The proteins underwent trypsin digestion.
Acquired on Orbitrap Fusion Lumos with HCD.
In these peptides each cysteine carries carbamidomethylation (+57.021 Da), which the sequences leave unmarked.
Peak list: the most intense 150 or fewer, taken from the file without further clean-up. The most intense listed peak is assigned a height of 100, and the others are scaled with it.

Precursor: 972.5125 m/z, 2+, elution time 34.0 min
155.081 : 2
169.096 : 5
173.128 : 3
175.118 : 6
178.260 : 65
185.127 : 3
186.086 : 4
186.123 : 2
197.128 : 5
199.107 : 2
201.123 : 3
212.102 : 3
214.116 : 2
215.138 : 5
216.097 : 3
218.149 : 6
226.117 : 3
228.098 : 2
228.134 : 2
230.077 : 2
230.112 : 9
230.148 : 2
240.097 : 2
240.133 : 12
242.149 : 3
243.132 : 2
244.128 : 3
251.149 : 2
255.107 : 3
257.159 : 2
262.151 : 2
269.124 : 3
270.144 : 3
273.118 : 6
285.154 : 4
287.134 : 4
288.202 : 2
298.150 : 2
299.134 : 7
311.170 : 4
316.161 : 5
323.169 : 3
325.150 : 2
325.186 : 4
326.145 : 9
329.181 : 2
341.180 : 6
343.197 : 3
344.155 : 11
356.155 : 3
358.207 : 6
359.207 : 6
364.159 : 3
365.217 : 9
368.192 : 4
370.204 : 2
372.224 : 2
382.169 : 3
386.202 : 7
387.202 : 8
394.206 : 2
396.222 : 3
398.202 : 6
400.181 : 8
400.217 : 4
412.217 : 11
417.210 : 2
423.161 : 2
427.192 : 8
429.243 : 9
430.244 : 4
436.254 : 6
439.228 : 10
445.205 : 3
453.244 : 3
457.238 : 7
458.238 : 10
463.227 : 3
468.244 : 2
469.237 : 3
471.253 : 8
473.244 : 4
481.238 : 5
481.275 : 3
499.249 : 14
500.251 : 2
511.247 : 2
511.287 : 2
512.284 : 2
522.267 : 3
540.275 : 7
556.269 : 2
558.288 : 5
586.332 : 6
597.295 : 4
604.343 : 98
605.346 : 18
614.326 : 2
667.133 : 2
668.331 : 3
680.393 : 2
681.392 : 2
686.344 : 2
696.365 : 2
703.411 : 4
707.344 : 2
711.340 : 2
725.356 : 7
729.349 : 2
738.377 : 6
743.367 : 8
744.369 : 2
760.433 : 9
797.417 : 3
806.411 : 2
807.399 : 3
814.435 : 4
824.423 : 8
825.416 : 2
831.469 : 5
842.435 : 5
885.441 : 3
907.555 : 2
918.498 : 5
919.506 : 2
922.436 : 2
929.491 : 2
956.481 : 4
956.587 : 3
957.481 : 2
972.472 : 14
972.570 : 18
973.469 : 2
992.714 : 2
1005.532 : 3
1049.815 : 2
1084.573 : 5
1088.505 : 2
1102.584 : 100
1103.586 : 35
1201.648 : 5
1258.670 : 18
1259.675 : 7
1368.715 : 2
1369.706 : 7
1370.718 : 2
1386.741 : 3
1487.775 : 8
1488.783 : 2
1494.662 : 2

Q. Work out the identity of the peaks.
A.
ion	m/z
y2 +AK	218.149
y3 +F	365.217
y4 +A	436.254
y6 +PA	604.343
y7 +V	703.411
y8 +G	760.433
y9 +A	831.469
y10 +S	918.498
y11 +S	1005.532
y12 +P	1102.584
y13 +V	1201.648
y14 +G	1258.670
y15 +Q	1386.741
y16 +T	1487.775
b3 +AGS	216.097
b4 +G	273.118
b5 +A	344.155
b6 +L	457.238
b7 +T	558.288
b8 +Q	686.344
b9 +G	743.367
b10 +V	842.435
y2-NH3	201.123
y9-NH3	814.435
y12-H2O	1084.573
y15-H2O	1368.715
y15-NH3	1369.706
b4-H2O	255.107
b5-H2O	326.145
b6-H2O	439.228
b7-H2O	540.275
b8-H2O	668.331
b9-H2O	725.356
b10-H2O	824.423
a5	316.161
a6	429.243
internal PA	169.096
internal AL	185.127
internal QG	186.086
internal VP	197.128
internal TQ-H2O	212.102
internal LT	215.138
internal AGV	228.134
internal TQ	230.112
internal PAA	240.133
internal GAL	242.149
internal TQG-H2O	269.124
internal QGV	285.154
internal TQG	287.134
internal AGVP	325.186
internal SGAL	329.181
internal GVPS	341.180
internal LTQ	343.197
internal TQGV	386.202
internal PAAF	387.202
internal PSSAG	400.181
internal LTQG	400.217
internal PAAFA	458.238
internal PSSAGV	499.249
a6 13C	430.244
internal PSSAGV 13C	500.251
y6 13C	605.346
b9 13C	744.369
y10 13C	919.506
y12 13C	1103.586
y14 13C	1259.675
y15-NH3 13C	1370.718
y16 13C	1488.783

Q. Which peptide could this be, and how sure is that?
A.
  AGSGALTQGVPSSAGVPAAFAK: 0.99

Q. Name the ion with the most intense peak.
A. What appears at m/z 1102.584 is y12, namely the last 12 residues (PSSAGVPAAFAK), charge 1+.